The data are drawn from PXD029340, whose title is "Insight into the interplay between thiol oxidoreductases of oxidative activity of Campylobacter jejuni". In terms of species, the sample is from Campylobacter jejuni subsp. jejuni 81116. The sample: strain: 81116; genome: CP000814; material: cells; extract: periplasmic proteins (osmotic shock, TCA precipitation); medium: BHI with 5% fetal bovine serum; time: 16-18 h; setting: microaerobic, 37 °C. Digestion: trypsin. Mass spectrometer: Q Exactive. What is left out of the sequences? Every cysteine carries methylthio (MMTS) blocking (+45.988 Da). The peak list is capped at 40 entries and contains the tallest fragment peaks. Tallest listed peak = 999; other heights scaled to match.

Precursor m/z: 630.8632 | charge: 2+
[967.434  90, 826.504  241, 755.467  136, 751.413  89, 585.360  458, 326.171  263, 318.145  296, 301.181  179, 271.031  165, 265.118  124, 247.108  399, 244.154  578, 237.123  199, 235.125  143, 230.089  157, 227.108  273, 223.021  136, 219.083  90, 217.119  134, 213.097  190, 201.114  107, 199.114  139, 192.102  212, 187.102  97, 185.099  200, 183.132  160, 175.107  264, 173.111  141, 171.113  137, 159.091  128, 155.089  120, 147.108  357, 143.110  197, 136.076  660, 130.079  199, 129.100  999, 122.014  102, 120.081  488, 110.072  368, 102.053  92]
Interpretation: YTAVAGIPEVLK (prob. 0.90)
Molecular formula: C59H97N13O17 | Calculated monoisotopic mass: 1259.7125 Da | Error: -0.5 ppm
Fragment annotation: Y immonium 136.08 | a2 237.12 | b2-H2O 247.11 | b2 265.12 | b3-H2O 318.15 | internal-PEV 326.17 | y5 585.36 | y7 755.47 | y8 826.50